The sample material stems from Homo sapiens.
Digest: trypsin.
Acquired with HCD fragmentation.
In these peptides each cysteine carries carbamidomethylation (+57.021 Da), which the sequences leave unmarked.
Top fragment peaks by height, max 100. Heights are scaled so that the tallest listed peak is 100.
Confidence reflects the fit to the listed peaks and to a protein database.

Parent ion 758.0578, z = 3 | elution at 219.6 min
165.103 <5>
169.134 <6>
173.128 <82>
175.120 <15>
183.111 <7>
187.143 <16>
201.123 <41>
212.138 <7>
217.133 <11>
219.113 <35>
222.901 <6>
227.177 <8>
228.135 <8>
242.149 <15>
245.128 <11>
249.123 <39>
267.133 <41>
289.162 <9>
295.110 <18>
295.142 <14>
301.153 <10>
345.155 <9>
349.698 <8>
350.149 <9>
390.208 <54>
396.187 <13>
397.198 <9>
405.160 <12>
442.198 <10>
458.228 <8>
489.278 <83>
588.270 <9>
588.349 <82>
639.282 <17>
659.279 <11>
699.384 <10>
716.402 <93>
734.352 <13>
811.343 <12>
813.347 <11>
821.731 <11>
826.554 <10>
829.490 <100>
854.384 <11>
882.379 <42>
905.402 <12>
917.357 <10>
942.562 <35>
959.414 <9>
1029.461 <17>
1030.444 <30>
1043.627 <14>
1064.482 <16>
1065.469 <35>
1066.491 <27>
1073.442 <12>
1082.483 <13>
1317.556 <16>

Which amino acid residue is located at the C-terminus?
Residue: arginine (R).

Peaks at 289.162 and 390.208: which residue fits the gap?
Observed 101.046, residue mass 101.048, matched to threonine (T).

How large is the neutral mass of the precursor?
From (m/z − 1.00728) × 3 we get 2271.152 Da.

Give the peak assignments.
y1 +R = 175.120, y2 +N = 289.162, y3 +T = 390.208, y4 +V = 489.278, y5 +V = 588.349, y6 +Q = 716.402, y7 +L = 829.490, y8 +I = 942.562, y9 +T = 1043.627, b2 +YM = 295.110, b9 = 1082.483, y6-NH3 = 699.384, y6-H2O++ = 349.698, VT-CO internal = 173.128, VT-H2O internal = 183.111, VT internal = 201.123, IL internal = 227.177, QV internal = 228.135, LQ internal = 242.149, FT internal = 249.123, NSV internal = 301.153

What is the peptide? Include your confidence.
1) YMMNSVLENFTILQVVTNR | high, 99%

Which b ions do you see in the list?
b2 and b9.

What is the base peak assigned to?
m/z 829.490 represents y7, namely the last 7 residues (LQVVTNR), charge 1+.